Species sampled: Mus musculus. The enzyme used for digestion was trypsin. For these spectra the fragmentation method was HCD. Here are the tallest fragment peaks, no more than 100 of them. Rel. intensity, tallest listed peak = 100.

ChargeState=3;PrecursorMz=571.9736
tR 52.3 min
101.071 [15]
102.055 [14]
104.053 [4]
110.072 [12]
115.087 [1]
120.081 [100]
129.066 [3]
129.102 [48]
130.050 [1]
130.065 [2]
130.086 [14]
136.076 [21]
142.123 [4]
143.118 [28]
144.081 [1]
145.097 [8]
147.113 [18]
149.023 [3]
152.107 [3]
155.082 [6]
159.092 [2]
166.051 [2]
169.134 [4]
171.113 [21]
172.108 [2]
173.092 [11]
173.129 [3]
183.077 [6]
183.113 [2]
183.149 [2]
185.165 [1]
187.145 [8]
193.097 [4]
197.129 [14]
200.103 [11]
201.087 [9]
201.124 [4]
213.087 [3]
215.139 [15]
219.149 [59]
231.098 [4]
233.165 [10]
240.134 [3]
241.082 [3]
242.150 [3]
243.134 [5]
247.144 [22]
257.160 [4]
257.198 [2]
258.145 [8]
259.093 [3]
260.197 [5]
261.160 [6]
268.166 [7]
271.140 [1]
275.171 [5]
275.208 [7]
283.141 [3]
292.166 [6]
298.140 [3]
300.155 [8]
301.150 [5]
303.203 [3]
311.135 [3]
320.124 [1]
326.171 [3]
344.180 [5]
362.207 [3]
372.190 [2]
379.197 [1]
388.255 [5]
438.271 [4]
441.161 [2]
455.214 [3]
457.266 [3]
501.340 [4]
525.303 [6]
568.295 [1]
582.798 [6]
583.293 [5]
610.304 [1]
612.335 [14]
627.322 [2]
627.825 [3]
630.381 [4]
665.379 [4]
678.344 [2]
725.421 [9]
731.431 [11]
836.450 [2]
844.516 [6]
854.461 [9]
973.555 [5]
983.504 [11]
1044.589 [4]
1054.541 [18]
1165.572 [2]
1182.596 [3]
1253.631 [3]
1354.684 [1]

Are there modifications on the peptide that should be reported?
Modifications to report: none.

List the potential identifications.
#1 VFLTAQAEELSSYKK [near certain]

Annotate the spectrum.
147.113 y1; 275.208 y2; 438.271 y3; 525.303 y4; 612.335 y5; 725.421 y6; 854.461 y7; 983.504 y8; 1054.541 y9; 1182.596 y10; 1253.631 y11; 627.322 y11(2+); 1354.684 y12; 247.144 b2; 129.102 y1-H2O; 130.086 y1-NH3; 257.198 y2-H2O; 836.450 y7-H2O; 1165.572 y10-NH3; 582.798 y10-H2O(2+); 583.293 y10-NH3(2+); 219.149 a2; 145.097 internal TA-CO; 155.082 internal TA-H2O; 172.108 internal AQ-CO; 173.092 internal TA; 173.129 internal LS-CO; 183.077 internal AE-H2O; 183.113 internal LS-H2O; 187.145 internal LT-CO; 197.129 internal LT-H2O; 200.103 internal AQ; 201.087 internal AE; 201.124 internal LS; 215.139 internal LT; 231.098 internal EE-CO; 233.165 internal FL-CO; 241.082 internal EE-H2O; 243.134 internal EL; 259.093 internal EE; 261.160 internal FL; 271.140 internal AQA; 283.141 internal TAQ-H2O; 292.166 internal YK; 301.150 internal TAQ; 362.207 internal FLT; 372.190 internal TAQA; 379.197 internal SYK; 101.071 immonium Q; 102.055 immonium E; 120.081 immonium F; 136.076 immonium Y; 627.825 y11(2+) M+1

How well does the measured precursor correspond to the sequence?
The error is +0.3 ppm relative to the theoretical m/z of 571.9734.

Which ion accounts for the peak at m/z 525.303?
m/z 525.303 corresponds to y4, i.e. the last 4 residues (SYKK), charge 1+.

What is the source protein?
Sorting nexin-7 (Snx7, Q9CY18), residues 142 to 156.

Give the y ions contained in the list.
y1, y2, y3, y4, y5, y6, y7, y8, y9, y10, y11 and y12.